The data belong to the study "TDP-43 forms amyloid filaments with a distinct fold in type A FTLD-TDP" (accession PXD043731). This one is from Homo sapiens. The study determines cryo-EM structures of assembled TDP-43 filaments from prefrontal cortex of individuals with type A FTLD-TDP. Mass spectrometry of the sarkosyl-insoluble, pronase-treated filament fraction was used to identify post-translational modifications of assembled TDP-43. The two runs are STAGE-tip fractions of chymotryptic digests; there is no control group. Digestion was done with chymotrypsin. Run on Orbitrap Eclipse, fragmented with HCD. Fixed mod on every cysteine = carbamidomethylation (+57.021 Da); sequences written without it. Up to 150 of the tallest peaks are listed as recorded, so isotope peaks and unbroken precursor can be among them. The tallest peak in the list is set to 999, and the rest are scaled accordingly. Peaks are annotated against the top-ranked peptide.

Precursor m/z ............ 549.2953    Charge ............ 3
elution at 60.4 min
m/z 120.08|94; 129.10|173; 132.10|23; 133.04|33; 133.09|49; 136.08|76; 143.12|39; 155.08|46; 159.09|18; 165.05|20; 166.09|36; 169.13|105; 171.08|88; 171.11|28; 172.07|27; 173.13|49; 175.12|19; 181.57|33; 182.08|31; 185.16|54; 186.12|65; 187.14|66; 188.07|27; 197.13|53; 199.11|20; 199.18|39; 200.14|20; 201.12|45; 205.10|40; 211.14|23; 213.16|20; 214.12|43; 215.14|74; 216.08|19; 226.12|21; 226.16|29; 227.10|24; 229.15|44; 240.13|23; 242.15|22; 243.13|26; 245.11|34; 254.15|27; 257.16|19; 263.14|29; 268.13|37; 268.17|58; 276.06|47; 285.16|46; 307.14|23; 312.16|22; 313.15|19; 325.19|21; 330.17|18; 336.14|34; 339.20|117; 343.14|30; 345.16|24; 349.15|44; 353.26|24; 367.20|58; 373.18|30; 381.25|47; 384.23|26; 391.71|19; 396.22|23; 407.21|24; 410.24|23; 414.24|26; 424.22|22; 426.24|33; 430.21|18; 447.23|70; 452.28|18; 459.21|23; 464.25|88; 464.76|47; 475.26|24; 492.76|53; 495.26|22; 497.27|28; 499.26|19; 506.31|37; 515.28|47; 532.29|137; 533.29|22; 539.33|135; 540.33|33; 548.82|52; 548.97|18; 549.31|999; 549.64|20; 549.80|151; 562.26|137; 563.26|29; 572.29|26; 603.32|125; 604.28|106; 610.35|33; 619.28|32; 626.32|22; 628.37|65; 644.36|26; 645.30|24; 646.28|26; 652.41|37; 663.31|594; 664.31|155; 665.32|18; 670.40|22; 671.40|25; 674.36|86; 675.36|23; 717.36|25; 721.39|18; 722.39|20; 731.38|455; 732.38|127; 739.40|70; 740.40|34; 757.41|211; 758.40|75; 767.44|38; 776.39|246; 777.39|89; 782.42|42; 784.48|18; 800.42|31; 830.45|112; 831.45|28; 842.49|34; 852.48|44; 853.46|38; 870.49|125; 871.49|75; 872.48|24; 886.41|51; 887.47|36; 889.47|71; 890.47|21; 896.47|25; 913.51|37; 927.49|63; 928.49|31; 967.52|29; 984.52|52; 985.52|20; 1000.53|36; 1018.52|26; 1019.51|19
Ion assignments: 447.23 [y4] | 562.26 [y5] | 663.31 [y6] | 776.39 [y7] | 889.47 [y8] | 1018.52 [y9] | 186.12 [b2] | 414.24 [b4] | 515.28 [b5] | 628.37 [b6] | 757.41 [b7] | 870.49 [b8] | 430.21 [y4-NH3] | 645.30 [y6-H2O] | 646.28 [y6-NH3] | 396.22 [b4-H2O] | 199.11 [b4-NH3^2+] | 497.27 [b5-H2O] | 610.35 [b6-H2O] | 739.40 [b7-H2O] | 852.48 [b8-H2O] | 373.18 [internal-TDR] | 459.21 [internal-DTIE] | 563.26 [y5 isotope] | 664.31 [y6 isotope] | 740.40 [b7-H2O isotope] | 777.39 [y7 isotope] | 871.49 [b8 isotope] | 890.47 [y8 isotope]
Proposed sequence: GKIDTIEIITDRQSG
Chance of being right: 0.99
Mods: none; Monoisotopic mass: 1644.8683 Da; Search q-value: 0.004; Source protein: Heterogeneous nuclear ribonucleoproteins A2/B1 (HNRNPA2B1, P22626); Location: 136-150; Protein's organism: Homo sapiens; Neutral mass: 1644.864 Da; Termini: one end was not made by the enzyme